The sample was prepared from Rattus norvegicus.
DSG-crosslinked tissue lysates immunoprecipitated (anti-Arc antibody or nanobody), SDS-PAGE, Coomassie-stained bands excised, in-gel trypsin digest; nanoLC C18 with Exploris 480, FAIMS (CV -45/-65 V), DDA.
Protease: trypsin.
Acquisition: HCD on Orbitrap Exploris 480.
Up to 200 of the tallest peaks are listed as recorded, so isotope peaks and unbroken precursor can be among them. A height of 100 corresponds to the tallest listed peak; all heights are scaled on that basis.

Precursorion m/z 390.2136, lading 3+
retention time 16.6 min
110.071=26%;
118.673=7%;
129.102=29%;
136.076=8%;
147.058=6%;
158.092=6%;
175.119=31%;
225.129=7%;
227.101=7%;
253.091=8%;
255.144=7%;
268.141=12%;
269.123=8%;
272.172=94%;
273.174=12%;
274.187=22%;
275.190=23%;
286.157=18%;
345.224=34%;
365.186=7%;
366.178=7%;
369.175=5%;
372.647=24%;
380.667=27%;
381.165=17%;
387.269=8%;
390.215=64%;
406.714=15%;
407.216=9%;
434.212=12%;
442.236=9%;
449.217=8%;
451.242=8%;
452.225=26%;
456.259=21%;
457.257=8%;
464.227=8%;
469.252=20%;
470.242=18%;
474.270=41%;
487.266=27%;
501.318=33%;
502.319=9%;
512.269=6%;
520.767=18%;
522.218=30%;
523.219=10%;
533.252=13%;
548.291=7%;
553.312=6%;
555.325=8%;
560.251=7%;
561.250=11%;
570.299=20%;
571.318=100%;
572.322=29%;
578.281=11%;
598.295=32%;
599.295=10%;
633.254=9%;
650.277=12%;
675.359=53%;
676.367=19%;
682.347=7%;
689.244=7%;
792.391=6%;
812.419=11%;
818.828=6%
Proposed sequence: KLDHC(pam)NIVR
Conf.: 90%
Modified residues: propionamide on C5
Intensity explained: 27%
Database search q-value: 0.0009
Peak annotations: 175.119 = y1+, 274.187 = y2+, 387.269 = y3+, 501.318 = y4+, 675.359 = y5+, 812.419 = y6+, 406.714 = y6++, 464.227 = y7++, 520.767 = y8++, 158.092 = y1-NH3+, 390.215 = precursor+++, 366.178 = LDH internal, 110.071 = imm H, 407.216 = y6++ 13C, 502.319 = y4+ 13C, 676.367 = y5+ 13C